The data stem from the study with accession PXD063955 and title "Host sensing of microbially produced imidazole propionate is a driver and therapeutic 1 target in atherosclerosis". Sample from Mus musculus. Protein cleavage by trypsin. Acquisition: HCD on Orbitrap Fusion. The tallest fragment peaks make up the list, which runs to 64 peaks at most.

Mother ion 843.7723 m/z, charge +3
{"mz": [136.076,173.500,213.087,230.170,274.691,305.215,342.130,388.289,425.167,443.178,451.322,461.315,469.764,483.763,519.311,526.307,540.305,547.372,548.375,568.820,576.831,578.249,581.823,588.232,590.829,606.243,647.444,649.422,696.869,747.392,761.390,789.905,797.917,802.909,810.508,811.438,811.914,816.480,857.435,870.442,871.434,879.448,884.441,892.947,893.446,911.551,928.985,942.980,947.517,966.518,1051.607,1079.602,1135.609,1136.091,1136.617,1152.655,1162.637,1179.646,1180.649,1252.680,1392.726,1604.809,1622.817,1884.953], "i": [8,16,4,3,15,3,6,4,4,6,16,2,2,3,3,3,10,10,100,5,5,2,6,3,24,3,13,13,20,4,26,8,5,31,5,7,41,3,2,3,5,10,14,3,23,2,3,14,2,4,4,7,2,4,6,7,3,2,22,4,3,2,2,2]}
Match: (ac)-YRSEVPPTDIPVPEETEPK(tmtpro)
Match probability: 0.90
Next best: -
Mods: acetylation on the N-terminus and a TMTpro tag on K19 | Formula: C107[13C]7H178N24[15N]2O38 | Precursor mass error: -0.8 ppm | Intensity explained: 39% | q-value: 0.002 | Order taken from the database: R2-E4, V5-P7, T8-P13, E15-E17
Annotated peaks: 451.32 y1, 548.38 y2, 274.69 y2^2+, 1162.64 y18^2+, 578.25 b4, 871.43 b7, 747.39 b13^2+, 1622.82 b14, 811.91 b14^2+, 1604.81 b14-H2O, 802.91 b14-H2O^2+, 136.08 imm(Y), 305.22 tag ion